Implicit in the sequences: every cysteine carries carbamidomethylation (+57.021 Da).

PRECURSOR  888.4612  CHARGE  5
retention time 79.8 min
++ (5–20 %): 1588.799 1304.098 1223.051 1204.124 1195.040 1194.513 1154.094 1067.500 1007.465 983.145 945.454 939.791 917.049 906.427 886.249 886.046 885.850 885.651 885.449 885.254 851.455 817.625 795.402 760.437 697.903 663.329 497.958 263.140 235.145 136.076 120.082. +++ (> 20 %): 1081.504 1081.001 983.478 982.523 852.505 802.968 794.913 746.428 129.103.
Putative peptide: EIDERNRPLSDEELDAMFPEGYKVLPPPAGYVPIRTPAR (low)
Peak annotations: 746.428 = y14^2 | 1081.504 = b18^2 13C | 802.968 = y15^2 | 983.478 = b25^3 13C | 852.505 = y16^2 | 1081.001 = b18^2 | 263.140 = internal-YV | 697.903 = y13^2 | 945.454 = b24^3 | 983.145 = b25^3 | 235.145 = internal-YV-28 | 1007.465 = b17^2 | 663.329 = b11^2 | 136.076 = Imm-Y | 1304.098 = b22^2 | 906.427 = b15^2 | 120.082 = Imm-F | 497.958 = y14^3

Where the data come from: The sample originates from Homo sapiens. Sample details: extract: whole proteome; method: triplex SILAC (light/medium/heavy), basic reversed-phase fractionation, Q Exactive; silac mix: light DMSO, medium lenalidomide 1 uM, heavy lenalidomide 10 uM; fraction: 14. Cleaved with trypsin. Fragmentation by HCD.